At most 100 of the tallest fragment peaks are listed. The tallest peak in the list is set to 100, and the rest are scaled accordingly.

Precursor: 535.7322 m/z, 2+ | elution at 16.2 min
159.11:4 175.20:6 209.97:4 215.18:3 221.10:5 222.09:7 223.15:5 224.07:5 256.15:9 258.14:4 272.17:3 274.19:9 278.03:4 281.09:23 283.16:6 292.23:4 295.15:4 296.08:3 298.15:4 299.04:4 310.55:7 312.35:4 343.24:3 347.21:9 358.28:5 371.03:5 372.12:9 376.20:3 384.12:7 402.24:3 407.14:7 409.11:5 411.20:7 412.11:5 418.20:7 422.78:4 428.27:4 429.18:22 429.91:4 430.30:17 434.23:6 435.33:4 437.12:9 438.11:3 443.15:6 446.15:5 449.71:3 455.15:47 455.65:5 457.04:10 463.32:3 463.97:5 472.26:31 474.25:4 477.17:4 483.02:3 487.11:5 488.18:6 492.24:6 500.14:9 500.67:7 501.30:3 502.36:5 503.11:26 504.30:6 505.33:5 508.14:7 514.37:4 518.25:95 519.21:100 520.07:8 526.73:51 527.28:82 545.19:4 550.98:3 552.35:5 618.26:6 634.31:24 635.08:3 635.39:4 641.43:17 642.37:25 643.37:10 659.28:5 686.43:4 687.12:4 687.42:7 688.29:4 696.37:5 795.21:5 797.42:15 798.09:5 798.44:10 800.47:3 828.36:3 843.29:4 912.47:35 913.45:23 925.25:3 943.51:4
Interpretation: ASDYDTAAEK (prob. 99%)
Modifications: none
Formula: C44H67N11O20
Monoisotopic mass: 1069.4564 Da
Precursor error: -6.1 ppm
Matched intensity: 31%
Backbone bonds with an ion: 7 of 9
Organism: Prymnesium parvum
Stretches of unproven order: A8-K10
Labelled peaks: y3 at 347.21, y4 at 418.20, y5 at 519.21, y6 at 634.31, y7 at 797.42, y8 at 912.47, y8++ at 457.04, y9++ at 500.14, b2 at 159.11, b3 at 274.19, b4 at 437.12, b5 at 552.35, b3-H2O at 256.15, precursor-H2O++ at 526.73, b4 isotope at 438.11, y5 isotope at 520.07, y8 isotope at 913.45

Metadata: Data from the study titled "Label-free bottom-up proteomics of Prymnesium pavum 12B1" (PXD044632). Taxonomy: Prymnesium parvum. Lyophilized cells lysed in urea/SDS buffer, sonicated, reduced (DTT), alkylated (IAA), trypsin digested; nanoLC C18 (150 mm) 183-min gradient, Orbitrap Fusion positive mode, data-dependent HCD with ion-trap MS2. Sample conditions: strain: 12B1; material: lyophilized cell pellet; extract: tryptic peptides (urea/SDS lysate). Cleaved with trypsin. Precursors were fragmented using CID; instrument: Orbitrap Fusion. Expect fragment mass errors of up to 0.5 m/z.